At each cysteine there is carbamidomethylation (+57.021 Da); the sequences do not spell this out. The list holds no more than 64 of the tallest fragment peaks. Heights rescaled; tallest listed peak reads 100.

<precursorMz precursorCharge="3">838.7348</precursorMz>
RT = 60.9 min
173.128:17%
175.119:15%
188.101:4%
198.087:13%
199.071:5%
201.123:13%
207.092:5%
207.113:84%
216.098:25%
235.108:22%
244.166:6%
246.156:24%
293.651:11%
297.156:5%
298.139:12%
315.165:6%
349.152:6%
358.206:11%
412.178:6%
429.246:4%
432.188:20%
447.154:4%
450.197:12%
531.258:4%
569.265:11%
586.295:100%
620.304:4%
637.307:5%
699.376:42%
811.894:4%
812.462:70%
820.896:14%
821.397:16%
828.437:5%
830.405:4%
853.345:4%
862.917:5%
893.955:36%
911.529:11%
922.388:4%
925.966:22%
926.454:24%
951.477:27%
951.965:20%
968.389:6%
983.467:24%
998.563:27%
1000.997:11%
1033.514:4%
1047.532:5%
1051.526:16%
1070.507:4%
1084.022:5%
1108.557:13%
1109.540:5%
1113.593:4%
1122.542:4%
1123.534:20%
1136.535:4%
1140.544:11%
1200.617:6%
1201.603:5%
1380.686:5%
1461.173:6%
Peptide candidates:
* SFNTVDYRSPM(+15.99)SDSVLLPNEAR (confidence 0.99)
Mods: oxidation on M11; Formula: C107H168N30O38S; Precursor error: -1.2 ppm; Share of listed intensity explained: 70%; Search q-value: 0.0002; Protein match: Reelin (DPMN_004902, A0A9D4RW06)
Fragment matches:
  173.128 internal TV-CO
  175.119 y1
  188.101 y3++
  198.087 internal NT-H2O
  201.123 internal TV
  207.113 a2
  216.098 internal NT
  235.108 b2
  246.156 y2
  293.651 y5++
  297.156 internal NTV-H2O
  315.165 internal NTV
  349.152 b3
  432.188 b4-H2O
  447.154 internal PM(+15.99)SD
  450.197 b4
  531.258 b5-H2O
  569.265 y5-NH3
  586.295 y5
  699.376 y6
  812.462 y7
  893.955 y16-CH4SO++
  911.529 y8
  925.966 y16++
  983.467 b8
  998.563 y9
  1070.507 b9
  1108.557 y20-CH4SO++
  1113.593 y10
  1140.544 y20++
  1200.617 y11

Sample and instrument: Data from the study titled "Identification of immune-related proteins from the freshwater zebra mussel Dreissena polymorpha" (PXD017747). This sample is of Dreissena polymorpha origin. The digesting enzyme was trypsin. Data were collected on Q Exactive HF.